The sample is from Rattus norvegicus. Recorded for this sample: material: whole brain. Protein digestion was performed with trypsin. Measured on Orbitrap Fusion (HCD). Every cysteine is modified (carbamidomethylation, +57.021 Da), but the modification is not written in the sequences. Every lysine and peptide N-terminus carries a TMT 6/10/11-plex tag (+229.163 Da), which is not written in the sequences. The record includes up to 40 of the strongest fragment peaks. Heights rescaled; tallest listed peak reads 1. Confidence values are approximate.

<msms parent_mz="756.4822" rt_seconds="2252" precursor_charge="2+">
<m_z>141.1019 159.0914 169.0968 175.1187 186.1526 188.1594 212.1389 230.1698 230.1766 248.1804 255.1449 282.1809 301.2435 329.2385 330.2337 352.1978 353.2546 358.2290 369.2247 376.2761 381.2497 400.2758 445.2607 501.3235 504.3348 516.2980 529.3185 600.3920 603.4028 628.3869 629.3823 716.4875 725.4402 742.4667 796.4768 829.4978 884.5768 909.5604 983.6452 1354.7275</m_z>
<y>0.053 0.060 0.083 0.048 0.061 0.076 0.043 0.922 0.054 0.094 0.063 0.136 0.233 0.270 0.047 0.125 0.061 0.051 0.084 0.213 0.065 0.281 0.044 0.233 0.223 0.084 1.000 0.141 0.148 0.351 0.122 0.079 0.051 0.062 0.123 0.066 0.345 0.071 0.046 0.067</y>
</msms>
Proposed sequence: VAEVPALVQK (secure, 99%)
Chemical formula: C64[13C]8H124N14[15N]2O18 | Monoisotopic mass: 1510.9489 Da | Precursor mass error: +0.7 ppm | Intensity explained: 79% | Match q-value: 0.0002 | Precursor neutral mass: 1510.950 Da | Order taken from the database: none
Assigned peaks:
int PA-CO	141.1019
int PA	169.0968
tag ion	230.1698
int PAL	282.1809
a1	301.2435
b1	329.2385
y1	376.2761
int VPAL	381.2497
b2	400.2758
a3	501.3235
y2	504.3348
b3	529.3185
a4	600.3920
y3	603.4028
b4	628.3869
y4	716.4875
b5	725.4402
b6	796.4768
y6	884.5768
b7	909.5604
y7	983.6452